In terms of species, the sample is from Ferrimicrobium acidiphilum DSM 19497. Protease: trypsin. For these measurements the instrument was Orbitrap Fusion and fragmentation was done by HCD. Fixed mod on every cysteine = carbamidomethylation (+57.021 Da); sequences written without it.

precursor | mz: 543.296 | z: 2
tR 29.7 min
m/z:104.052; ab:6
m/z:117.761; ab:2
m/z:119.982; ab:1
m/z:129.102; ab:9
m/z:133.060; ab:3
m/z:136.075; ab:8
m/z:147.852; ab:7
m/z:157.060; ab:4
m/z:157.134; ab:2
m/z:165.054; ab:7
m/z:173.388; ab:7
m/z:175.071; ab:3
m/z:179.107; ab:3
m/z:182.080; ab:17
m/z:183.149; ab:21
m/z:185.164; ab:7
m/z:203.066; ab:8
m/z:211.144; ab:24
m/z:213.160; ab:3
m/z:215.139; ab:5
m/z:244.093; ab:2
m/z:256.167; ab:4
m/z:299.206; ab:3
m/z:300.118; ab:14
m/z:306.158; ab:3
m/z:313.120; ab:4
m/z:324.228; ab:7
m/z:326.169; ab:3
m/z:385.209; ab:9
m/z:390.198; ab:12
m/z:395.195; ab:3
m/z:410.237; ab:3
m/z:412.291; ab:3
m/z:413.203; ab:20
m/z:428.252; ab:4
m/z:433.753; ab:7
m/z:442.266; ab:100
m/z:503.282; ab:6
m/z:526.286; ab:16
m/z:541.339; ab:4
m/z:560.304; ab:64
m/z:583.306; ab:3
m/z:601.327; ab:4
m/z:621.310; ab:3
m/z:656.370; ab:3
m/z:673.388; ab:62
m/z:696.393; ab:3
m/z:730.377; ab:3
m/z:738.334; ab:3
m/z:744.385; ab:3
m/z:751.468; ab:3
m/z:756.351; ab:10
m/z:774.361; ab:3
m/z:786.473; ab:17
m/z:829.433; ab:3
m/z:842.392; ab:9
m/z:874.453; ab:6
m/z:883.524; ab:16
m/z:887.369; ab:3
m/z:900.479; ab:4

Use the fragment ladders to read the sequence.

At charge 2+, a precursor m/z of 543.296 gives a neutral mass of 1084.577 Da.

y ladder, starting at 19.018 for water plus a proton, read from the C-terminus:
y1 133.060: +114.042 = N
y3 390.198: +257.138 = a gap that may be E + K, or R + T (this step gives no order)
y4 503.282: +113.084 = L/I
y5 560.304: +57.022 = G
y6 673.388: +113.084 = L/I
y7 786.473: +113.085 = L/I
y8 883.524: +97.051 = P
Last y ion to MH+: 202.06 = a gap that may be A + M, or D + S (this step gives no order)

b series, reading in from the N-terminus, initial value a proton (1.007):
b2 203.066: +202.059 = a gap that may be A + M, or D + S (this step gives no order)
b3 300.118: +97.052 = P
b4 413.203: +113.085 = L/I
b5 526.286: +113.083 = L/I
b6 583.306: +57.020 = G
b7 696.393: +113.087 = L/I
End of the b ladder to MH+ - H2O: 371.18 = an open gap

These steps get as far as <gap 202.059>PLLGL<gap 257.138>N, leaving the gaps open. Leu and Ile weigh the same, so both are written L.

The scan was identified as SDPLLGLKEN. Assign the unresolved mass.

202.059 Da is SD, whose residues add up to 202.059.
257.138 Da is KE, whose residues add up to 257.138.
Total: 1084.576 Da calculated, 1084.577 Da from the precursor.

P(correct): 99%
Assignments: 133.06 y1; 390.20 y3; 503.28 y4; 560.30 y5; 673.39 y6; 786.47 y7; 883.52 y8; 442.27 y8++; 203.07 b2; 300.12 b3; 413.20 b4; 526.29 b5; 583.31 b6; 696.39 b7; 244.09 y2-H2O; 433.75 y8-NH3++; 395.20 b4-H2O; 175.07 a2; 385.21 a4; 183.15 int. PL-CO; 211.14 int. PL; 299.21 int. GLK; 324.23 int. PLL; 326.17 int. DPL; 412.29 int. LGLK; 428.25 int. GLKE